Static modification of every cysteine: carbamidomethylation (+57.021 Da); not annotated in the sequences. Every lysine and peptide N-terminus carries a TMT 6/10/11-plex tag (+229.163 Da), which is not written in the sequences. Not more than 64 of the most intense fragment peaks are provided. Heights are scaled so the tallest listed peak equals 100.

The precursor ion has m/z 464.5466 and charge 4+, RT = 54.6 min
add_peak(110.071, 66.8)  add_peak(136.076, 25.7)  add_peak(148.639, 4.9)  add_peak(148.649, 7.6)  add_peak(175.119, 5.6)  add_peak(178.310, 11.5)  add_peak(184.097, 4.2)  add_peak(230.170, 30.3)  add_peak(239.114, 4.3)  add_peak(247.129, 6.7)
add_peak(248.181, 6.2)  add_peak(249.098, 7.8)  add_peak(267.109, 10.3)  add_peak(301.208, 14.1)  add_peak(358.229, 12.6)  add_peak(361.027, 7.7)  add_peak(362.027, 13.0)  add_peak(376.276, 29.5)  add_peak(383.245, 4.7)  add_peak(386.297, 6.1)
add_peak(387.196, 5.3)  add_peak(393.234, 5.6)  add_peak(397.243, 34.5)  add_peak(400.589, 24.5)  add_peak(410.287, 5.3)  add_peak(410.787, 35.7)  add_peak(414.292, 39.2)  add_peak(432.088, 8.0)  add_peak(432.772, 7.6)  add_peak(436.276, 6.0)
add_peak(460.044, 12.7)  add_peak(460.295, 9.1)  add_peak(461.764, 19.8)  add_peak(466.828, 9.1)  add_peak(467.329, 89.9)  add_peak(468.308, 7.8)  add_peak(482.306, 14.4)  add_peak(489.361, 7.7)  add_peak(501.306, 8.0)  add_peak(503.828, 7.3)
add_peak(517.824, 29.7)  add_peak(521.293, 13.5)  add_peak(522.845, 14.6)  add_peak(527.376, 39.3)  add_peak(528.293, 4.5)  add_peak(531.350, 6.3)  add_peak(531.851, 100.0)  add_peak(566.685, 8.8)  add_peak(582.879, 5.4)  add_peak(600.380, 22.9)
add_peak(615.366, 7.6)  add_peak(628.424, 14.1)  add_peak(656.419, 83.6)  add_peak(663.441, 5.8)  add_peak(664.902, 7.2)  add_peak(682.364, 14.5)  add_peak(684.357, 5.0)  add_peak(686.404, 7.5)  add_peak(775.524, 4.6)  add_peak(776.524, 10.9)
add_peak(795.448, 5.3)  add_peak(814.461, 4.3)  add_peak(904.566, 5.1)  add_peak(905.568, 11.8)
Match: AILEHEISKK (0.99)
Modified residues: only the fixed ones | Chemical formula: C76[13C]12H150N17[15N]3O22 | Precursor error: +1.4 ppm | Bond coverage: 8 of 9 | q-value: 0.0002 | Protein match: Glucose-6-phosphate 1-dehydrogenase 5, cytoplasmic (G6PD5, Q9LK23) | Protein's organism: Arabidopsis thaliana | Order not fixed by the main ion series: S8-K9
Explained peaks:
mz,ion
110.071,imm H
230.170,intact tag
239.114,int(EH-CO)
249.098,int(EH-H2O)
267.109,int(EH)
301.208,b1
376.276,y1
386.297,a2
397.243,b5++
400.589,y6+++
410.787,y3++
414.292,b2
460.044,prec-H2O++++
460.295,prec-NH3++++
461.764,b6++
467.329,y4++
522.845,y5-H2O++
527.376,b3
531.851,y5++
600.380,y6++
628.424,a4
656.419,b4
664.902,y7++

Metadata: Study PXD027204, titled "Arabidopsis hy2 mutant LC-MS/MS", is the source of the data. Sample organism: Arabidopsis thaliana. Cleavage enzyme: trypsin. Spectra were recorded on Orbitrap Fusion Lumos using HCD fragmentation.